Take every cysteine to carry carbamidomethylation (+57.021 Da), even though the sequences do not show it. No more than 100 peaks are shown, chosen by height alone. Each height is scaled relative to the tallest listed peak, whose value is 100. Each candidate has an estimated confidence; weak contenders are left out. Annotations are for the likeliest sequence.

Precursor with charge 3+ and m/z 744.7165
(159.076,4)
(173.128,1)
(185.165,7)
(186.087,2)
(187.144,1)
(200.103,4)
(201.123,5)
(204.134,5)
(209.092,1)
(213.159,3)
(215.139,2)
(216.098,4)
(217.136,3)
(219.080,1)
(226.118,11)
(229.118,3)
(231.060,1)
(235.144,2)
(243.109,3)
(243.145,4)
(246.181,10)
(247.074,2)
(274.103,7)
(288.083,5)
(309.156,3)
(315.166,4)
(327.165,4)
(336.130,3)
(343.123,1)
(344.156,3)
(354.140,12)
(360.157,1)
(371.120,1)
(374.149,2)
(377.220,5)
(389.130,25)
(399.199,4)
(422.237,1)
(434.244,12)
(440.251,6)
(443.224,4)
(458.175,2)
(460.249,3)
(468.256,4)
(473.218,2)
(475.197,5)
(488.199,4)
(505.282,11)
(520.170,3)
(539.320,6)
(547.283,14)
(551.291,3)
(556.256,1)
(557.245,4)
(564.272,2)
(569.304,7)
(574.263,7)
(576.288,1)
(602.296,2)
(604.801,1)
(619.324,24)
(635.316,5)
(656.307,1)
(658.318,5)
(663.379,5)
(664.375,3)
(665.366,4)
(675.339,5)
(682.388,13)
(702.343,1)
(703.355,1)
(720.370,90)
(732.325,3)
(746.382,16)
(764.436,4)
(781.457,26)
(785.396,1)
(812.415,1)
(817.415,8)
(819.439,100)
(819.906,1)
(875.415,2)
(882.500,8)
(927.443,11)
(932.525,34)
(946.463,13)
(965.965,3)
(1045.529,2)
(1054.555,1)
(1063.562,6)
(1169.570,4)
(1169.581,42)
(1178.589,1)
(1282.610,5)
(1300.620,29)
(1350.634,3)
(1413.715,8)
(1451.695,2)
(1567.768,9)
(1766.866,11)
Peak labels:
ion	m/z
y2	246.181
y3	377.220
y4	434.244
y5	505.282
y6	619.324
y7	720.370
y8	819.439
y9	932.525
y10	1063.562
y11	1178.589
y13	1350.634
y14	1451.695
b2	243.145
b4	468.256
b5	569.304
b6	682.388
b7	781.457
b8	882.500
b10	1054.555
b11	1169.581
b12	1300.620
b13	1413.715
y6-NH3	602.296
b2-NH3	226.118
b5-H2O	551.291
b6-NH3	665.366
b7-NH3	764.436
b11-H2O++	576.288
b12-H2O	1282.610
int(TG)	159.076
int(VT-CO)	173.128
int(LV-CO)	185.165
int(NA)	186.087
int(TL-CO)	187.144
int(VT)	201.123
int(LV)	213.159
int(TL)	215.139
int(TN)	216.098
int(DM-CO)	219.080
int(DD)	231.060
int(NAG)	243.109
int(DM)	247.074
int(TGD)	274.103
int(GDD)	288.083
int(PQT-H2O)	309.156
int(VTN)	315.166
int(PQT)	327.165
int(TNAG)	344.156
int(DML)	360.157
int(NAGM)	374.149
int(TGDD)	389.130
int(PQTL)	440.251
int(PQTLV)	539.320
Match: KNPQTLVTGDDMLVTNAGMVK
Certainty: 0.99
Theoretical neutral mass: 2231.1290 Da
Mass error: -0.6 ppm
Bond coverage: 16 of 20
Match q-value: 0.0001
Protein: Enolase (eno, A0A060HIS3)
Protein positions: 298-318
Organism: Nitrososphaera viennensis
Neutral mass: 2231.128 Da
Order taken from the database: K1-N2, P3-Q4, G9-D10, V20-K21

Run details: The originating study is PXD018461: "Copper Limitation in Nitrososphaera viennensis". Species: Nitrososphaera viennensis EN76. Conditions of this sample: strain: EN76; material: cells; treatment: copper limitation (TETA chelator); time: 13 days; extract: TRIzol protein extract. Enzyme used for proteolysis: trypsin. What were the spectra measured on? Q Exactive Plus. Note that fragments of known charge are reported as if singly charged.